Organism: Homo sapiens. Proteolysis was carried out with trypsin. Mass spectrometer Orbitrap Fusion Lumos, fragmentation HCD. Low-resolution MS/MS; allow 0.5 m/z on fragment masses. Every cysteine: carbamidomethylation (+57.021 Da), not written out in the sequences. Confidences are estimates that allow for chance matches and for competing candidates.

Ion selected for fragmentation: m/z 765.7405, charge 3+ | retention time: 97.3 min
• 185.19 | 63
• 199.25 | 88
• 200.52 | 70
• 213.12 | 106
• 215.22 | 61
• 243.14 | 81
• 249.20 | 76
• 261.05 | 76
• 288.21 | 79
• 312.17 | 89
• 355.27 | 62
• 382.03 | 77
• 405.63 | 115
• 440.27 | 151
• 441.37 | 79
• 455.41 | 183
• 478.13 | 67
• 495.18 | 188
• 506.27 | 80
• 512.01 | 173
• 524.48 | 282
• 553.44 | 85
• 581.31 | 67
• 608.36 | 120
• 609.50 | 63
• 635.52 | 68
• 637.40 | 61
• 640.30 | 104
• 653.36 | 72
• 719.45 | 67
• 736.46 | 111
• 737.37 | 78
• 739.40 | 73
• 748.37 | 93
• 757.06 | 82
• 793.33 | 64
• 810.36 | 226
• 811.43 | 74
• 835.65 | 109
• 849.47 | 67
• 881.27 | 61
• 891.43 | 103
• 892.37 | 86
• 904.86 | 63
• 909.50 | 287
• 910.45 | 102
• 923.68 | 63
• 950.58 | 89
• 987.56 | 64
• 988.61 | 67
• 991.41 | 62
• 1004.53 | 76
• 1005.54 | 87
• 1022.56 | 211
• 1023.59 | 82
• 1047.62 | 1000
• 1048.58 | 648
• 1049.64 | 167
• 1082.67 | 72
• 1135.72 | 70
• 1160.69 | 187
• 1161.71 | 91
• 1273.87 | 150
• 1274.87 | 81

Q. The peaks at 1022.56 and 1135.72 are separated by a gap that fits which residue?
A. That is a gap of 113.16, so it matches leucine or isoleucine (L/I) (residue mass 113.08).

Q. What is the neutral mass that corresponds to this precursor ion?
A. M = (m/z − 1.00728) × 3 = 2294.200 Da.

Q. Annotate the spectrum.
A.
y3-H2O: 243.14
b9²⁺: 455.41
y5: 495.18
b10²⁺: 512.01
y10²⁺: 524.48
y6: 608.36
y6 13C: 609.50
y12²⁺: 637.40
b6: 640.30
y7-NH3: 719.45
y7: 736.46
b7: 739.40
b8-NH3: 793.33
b8: 810.36
b8 13C: 811.43
y8 or b16-H2O²⁺: 835.65
b9-H2O: 891.43
b9: 909.50
b9 13C: 910.45
y9: 950.58
b10-H2O: 1004.53
b10-NH3: 1005.54
b10: 1022.56
b10 13C: 1023.59
y10: 1047.62
y10 13C: 1048.58
b11: 1135.72
y11: 1160.69
y11 13C: 1161.71
y12: 1273.87
y12 13C: 1274.87

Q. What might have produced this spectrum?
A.
* M(ox)SFSNGVAVLIIPDVQISFGGK (very strong, 99%)

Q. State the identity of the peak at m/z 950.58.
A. At m/z 950.58 the ion is y9, which denotes the last 9 residues (DVQISFGGK), charge 1+.

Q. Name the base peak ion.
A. That's y10 at m/z 1047.62, in other words the last 10 residues (PDVQISFGGK), charge 1+.

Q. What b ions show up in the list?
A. b6, b7, b8, b9, b10 and b11.

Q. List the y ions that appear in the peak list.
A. y5, y6, y7, y9, y10, y11 and y12.